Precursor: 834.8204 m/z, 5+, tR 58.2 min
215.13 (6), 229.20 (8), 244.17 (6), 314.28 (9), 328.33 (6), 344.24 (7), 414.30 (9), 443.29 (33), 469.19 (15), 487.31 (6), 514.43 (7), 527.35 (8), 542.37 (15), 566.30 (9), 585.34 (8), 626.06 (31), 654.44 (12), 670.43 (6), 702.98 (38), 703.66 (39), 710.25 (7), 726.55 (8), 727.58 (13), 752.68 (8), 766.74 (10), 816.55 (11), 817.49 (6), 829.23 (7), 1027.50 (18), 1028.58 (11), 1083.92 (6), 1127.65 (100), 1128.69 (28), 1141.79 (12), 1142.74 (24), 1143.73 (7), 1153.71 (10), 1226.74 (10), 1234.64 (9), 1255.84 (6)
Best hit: LQ[Deamidated]AVHLEGEKEIAIYQDDLEGDAQVPGPPTGVHASEISR
Posterior probability: 0.65
Other candidates: LQAVHLEGEKEIAIYQDDLEGDAQVPGPPTGVHASEISR via the M+1 peak (0.10); LQAVHLEGEKEIAIYQ[Deamidated]DDLEGDAQVPGPPTGVHASEISR (0.05); something else (0.20)
Neutral mass: 4169.066 Da
Fragment matches under the best match: 702.98 y14^2+; 626.06 y12^2+ or y19^3+; 1027.50 b18^2+; 654.44 y13^2+; 816.55 y16^2+; 1153.71 y11; 314.28 b3; 1234.64 b22^2+; 752.68 y15^2+; 710.25 b13^2+; 487.31 y4-17; 244.17 y2-18; 1083.92 b19^2+; 215.13 a2

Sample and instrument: This one is from Homo sapiens. The sample: material: skeletal muscle biopsy; clinical group: healthy (no neuromuscular disorder); extract: whole tissue protein lysate, tryptic digest. Peptides were produced with trypsin as the protease. The measurements used Orbitrap Fusion Lumos as the mass spectrometer and HCD for fragmentation. Low-resolution MS/MS; allow 0.5 m/z on fragment masses.